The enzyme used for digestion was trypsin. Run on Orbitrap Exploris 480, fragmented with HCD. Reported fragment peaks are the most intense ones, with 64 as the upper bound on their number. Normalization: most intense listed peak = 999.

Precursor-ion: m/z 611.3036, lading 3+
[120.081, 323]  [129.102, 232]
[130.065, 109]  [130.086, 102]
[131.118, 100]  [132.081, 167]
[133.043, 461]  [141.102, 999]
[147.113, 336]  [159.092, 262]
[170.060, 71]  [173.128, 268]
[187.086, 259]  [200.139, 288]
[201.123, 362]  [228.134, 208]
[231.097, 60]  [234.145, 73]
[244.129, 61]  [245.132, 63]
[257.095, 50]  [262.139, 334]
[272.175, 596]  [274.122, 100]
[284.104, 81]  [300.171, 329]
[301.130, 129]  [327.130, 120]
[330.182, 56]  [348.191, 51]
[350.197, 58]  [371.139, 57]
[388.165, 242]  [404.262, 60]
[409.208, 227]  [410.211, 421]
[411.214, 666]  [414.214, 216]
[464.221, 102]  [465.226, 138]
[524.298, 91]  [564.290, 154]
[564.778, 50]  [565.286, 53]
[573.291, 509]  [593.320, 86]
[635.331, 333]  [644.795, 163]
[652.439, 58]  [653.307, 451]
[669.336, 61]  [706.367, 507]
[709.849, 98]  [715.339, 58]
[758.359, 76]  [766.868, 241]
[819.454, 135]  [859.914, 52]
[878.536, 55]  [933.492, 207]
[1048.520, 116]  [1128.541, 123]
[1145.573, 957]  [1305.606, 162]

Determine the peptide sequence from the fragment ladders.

The neutral mass of the precursor (m/z 611.3036, 3+) is 1830.889 Da.

From a start of water plus a proton (19.018), the y ions read from the C-terminal end:
y1 147.113: +128.095 = K
y3 404.262: +257.149 = a gap that could be E + K, or R + T
y4 564.290: +160.028 = C(+57.02)
y5 635.331: +71.041 = A
y6 706.367: +71.036 = A
y7 819.454: +113.087 = L/I
y8 933.492: +114.038 = N
y9 1048.520: +115.028 = D
y10 1145.573: +97.053 = P
y11 1305.606: +160.033 = C(+57.02)
Subtract the last y ion from the whole peptide (MH+): 526.29 = an unresolved gap

In the b series, reading runs from the N-terminus and begins at a proton (1.007):
b2 300.171: +299.164 = a gap that could be L/I + W
b3 414.214: +114.043 = N

b 414.214 plus y 1305.606 differs from the neutral mass plus two protons by 113.08 = L/I

These singly charged ions give only part of the sequence: [299.164]NLC(cam)PDNLAAC(cam)[257.149]K. Leu and Ile weigh the same, so both are written L.

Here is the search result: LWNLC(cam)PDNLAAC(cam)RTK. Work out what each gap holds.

299.164: LW, 299.163 by calculation
257.149: RT, 257.149 by calculation
The whole peptide comes to 1830.887 Da, against 1830.889 measured.

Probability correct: 0.99
Annotated peaks: [(147.113, "y1"), (404.262, "y3"), (564.290, "y4"), (635.331, "y5"), (706.367, "y6"), (819.454, "y7"), (933.492, "y8"), (1048.520, "y9"), (1145.573, "y10"), (573.291, "y10^2"), (1305.606, "y11"), (653.307, "y11^2"), (709.849, "y12^2"), (766.868, "y13^2"), (859.914, "y14^2"), (300.171, "b2"), (414.214, "b3"), (129.102, "y1-18"), (130.086, "y1-17"), (1128.541, "y10-17"), (564.778, "y10-17^2"), (644.795, "y11-17^2"), (758.359, "y13-17^2"), (272.175, "a2"), (200.139, "internal-NL-28"), (228.134, "internal-NL"), (274.122, "internal-LC(cam)"), (301.130, "internal-WN"), (327.130, "internal-PDN"), (388.165, "internal-NLC(cam)"), (133.043, "C(cam) immonium"), (159.092, "W immonium")]